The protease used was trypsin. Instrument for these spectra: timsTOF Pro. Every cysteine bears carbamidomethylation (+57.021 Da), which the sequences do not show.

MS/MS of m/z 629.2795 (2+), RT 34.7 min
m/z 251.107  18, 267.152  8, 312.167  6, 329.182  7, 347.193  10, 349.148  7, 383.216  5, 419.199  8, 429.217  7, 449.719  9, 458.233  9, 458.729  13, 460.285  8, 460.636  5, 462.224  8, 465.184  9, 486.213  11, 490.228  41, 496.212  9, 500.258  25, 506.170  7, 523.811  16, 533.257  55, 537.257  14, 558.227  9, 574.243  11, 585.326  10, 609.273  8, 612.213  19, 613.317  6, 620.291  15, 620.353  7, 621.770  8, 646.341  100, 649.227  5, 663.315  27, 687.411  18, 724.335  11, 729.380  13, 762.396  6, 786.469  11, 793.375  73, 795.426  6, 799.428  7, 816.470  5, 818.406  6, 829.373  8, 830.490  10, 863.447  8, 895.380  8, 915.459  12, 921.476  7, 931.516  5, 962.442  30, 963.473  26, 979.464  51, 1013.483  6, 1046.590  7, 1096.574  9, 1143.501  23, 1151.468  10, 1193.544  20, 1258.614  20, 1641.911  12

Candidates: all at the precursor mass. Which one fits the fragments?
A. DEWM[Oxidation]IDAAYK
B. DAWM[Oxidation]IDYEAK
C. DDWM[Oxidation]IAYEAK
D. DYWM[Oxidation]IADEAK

D, that is, DYWM[Oxidation]IADEAK.

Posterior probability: 0.99
Marked peaks:
646.341	y6+
793.375	y7+
533.257	y5+
979.464	y8+
490.228	y8++
962.442	y8-NH3+
612.213	b4+
251.107	a2+
729.380	y7-CH4SO+
915.459	y8-CH4SO+
347.193	y3+
458.233	y8-CH4SO++
465.184	b3+
462.224	y4+
329.182	y3-H2O+